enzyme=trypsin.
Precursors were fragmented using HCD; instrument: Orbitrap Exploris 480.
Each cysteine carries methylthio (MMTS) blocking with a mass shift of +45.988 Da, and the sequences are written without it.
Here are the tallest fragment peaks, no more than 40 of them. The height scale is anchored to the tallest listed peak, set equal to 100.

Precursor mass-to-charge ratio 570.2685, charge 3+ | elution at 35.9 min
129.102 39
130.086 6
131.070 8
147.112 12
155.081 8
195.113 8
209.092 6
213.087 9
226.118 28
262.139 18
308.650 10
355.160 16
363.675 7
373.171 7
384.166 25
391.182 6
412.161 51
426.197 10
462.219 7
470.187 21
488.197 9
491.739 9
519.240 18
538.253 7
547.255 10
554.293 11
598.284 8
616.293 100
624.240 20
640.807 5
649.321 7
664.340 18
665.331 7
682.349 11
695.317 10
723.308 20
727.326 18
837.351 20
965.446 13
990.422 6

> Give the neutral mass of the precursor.
1707.784 Da; that is (m/z − 1.00728) times 3.

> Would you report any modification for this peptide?
Yes, the peptide is modified: cyclisation to pyroglutamate on the N-terminus.

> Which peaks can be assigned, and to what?
129.102: y1-H2O | 130.086: y1-NH3 | 147.112: y1 | 155.081: PG internal | 213.087: PD internal | 226.118: QP internal | 262.139: y2 | 308.650: y6++ | 355.160: PGAE internal | 363.675: y7-H2O++ | 373.171: y3-H2O | 384.166: a3 | 391.182: y3 | 412.161: b3 | 426.197: PDVN internal | 462.219: y4 | 470.187: PGAED internal | 519.240: y5 | 538.253: b9-H2O++ | 547.255: b9++ | 554.293: PDVNK internal | 598.284: y6-H2O | 616.293: y6 | 624.240: b5 | 640.807: y12-NH3++ | 649.321: y12++ | 682.349: PDVNKQ internal | 695.317: a6 | 723.308: b6 | 727.326: y7-NH3 | 837.351: b7 | 965.446: b8

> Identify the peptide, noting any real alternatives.
[Gln->pyro-Glu]-QYHPDVNKQPGAEDK, probability 0.99

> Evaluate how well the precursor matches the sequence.
Using the theoretical m/z of 570.2690, one obtains an error of -0.9 ppm.